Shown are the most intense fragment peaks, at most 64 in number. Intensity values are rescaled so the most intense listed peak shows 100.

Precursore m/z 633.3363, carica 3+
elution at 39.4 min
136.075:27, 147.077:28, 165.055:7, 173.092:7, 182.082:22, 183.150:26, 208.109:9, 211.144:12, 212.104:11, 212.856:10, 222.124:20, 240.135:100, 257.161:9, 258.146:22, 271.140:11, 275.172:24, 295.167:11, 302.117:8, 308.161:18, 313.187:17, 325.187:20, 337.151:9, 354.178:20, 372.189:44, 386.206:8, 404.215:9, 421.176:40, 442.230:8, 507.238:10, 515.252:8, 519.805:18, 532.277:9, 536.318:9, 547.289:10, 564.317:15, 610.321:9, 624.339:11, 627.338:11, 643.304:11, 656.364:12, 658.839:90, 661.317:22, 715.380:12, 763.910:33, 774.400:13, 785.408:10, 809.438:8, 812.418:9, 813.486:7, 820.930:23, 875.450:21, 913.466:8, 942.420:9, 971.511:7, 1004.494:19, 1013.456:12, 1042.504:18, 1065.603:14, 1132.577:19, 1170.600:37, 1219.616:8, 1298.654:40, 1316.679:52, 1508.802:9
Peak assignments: 147.08 y1, 183.15 PL-CO internal, 211.14 PL internal, 212.10 NP internal, 240.14 b2-H2O, 257.16 y2-H2O, 258.15 b2, 275.17 y2, 313.19 PSK internal, 325.19 NPL internal, 354.18 b3-H2O, 372.19 b3, 386.21 y3-H2O, 404.22 y3, 442.23 PSKE internal, 515.25 y4-NH3, 532.28 y4, 564.32 b5-H2O, 627.34 prec-H2O^3+, 643.30 y5-H2O, 656.36 PSKETI internal, 658.84 y11^2+, 661.32 y5, 715.38 y12^2+, 763.91 y13^2+, 774.40 y6, 812.42 b14^2+, 820.93 y14^2+, 875.45 y7, 1004.49 y8, 1219.62 y10, 1298.65 y11-H2O, 1316.68 y11, 1508.80 y13-H2O
Proposed peptide: EKNPLPSKETIEQEKQ (0.99)
Modifications: none; Elemental formula: C81H136N22O30; Mass error: +4.1 ppm; Intensity explained: 65%; Protein match: Thymosin beta-4 (TMSB4X, P62328); Residues: 25-40; Protein's organism: Homo sapiens

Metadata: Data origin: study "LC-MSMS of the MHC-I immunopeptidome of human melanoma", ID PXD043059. Sample: Homo sapiens. Protease treatment was omitted before the peptides were measured. Spectra were acquired on orbitrap.